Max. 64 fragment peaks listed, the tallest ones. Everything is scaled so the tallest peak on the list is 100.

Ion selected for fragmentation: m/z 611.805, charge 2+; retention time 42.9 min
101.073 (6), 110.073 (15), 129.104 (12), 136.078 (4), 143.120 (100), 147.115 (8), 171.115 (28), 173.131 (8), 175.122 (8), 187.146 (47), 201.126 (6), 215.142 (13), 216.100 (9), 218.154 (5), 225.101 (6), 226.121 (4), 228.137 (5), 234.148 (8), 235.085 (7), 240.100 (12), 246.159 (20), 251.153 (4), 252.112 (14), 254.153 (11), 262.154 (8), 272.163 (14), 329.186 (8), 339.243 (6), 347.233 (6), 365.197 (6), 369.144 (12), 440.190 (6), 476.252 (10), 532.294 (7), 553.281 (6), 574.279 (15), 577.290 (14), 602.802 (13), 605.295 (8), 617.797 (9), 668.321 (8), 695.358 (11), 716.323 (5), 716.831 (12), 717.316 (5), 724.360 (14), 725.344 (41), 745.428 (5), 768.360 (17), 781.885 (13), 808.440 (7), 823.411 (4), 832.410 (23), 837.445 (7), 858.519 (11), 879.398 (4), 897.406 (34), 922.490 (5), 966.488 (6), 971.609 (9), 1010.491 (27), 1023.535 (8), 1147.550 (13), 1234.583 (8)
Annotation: 577.29 -> y5, 724.36 -> y6, 602.80 -> precursor-18(2+), 240.10 -> b2-17, 369.14 -> b3-17, 129.10 -> y1-18, 234.15 -> y2, 147.12 -> y1, 837.45 -> y7, 101.07 -> a1, 347.23 -> y3, 966.49 -> y8
Putative peptide: QQELFN[Deamidated]DISK, 0.85
Monoisotopic mass: 1221.5877 Da
Explained intensity: 15%
Measured neutral mass: 1221.595 Da
Residues the ladder does not order: N6-D7

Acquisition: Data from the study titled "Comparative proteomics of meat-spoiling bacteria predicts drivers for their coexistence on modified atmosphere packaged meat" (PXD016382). Recorded for this sample: material: bacterial cells; medium: meat simulation medium; time: exponential growth phase. Protease for the digest: trypsin. Instrument and fragmentation method: Q Exactive HF-X, HCD.